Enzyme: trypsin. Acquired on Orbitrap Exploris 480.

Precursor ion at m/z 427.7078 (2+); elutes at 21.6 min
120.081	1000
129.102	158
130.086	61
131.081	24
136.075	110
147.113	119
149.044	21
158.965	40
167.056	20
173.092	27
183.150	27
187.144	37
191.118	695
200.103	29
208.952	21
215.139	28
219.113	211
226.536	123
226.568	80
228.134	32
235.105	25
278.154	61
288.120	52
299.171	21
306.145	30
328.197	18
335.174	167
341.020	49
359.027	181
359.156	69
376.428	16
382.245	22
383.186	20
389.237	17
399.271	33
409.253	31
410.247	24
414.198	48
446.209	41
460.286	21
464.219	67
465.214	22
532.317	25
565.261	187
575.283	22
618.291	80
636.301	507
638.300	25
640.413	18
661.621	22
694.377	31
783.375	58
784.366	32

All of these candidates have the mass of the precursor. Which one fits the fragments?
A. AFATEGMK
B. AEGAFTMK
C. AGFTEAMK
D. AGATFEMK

A
For the b and y ions, the match counts are 8 for A, 3 for B, 3 for C and 4 for D.

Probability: 99%
Fragment annotation:
147.11 y1
278.15 y2
335.17 y3
464.22 y4
565.26 y5
636.30 y6
783.38 y7
219.11 b2
129.10 y1-H2O
130.09 y1-NH3
446.21 y4-H2O
618.29 y6-H2O
383.19 y7-H2O++
191.12 a2
173.09 internal-AT
288.12 internal-TEG
359.16 internal-ATEG
120.08 imm F